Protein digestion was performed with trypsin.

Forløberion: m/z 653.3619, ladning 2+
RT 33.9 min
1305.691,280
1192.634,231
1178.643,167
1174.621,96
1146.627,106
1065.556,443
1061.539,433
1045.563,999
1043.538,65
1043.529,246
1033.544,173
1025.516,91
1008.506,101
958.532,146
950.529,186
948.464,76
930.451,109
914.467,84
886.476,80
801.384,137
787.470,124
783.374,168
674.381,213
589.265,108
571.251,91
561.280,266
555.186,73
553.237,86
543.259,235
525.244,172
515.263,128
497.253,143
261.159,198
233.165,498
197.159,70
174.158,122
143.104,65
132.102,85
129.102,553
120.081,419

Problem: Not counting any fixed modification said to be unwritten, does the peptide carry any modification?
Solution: Nope.

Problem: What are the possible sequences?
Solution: IFSGNRPTTSIL - confident, 99%

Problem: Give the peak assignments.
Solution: 1045.563 (y10); 233.165 (a2); 1061.539 (b10); 120.081 (immonium F); 1043.529 (b10-H2O); 1192.634 (y11); 261.159 (b2); 1033.544 (a10); 958.532 (y9); 787.470 (y7); 1146.627 (a11); 1174.621 (b11); 132.102 (y1)

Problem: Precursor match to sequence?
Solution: Since the calculated m/z is 653.3617, the error works out to +0.3 ppm.

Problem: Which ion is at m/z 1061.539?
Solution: m/z 1061.539 corresponds to b10, i.e. the first 10 residues (IFSGNRPTTS), charge 1+.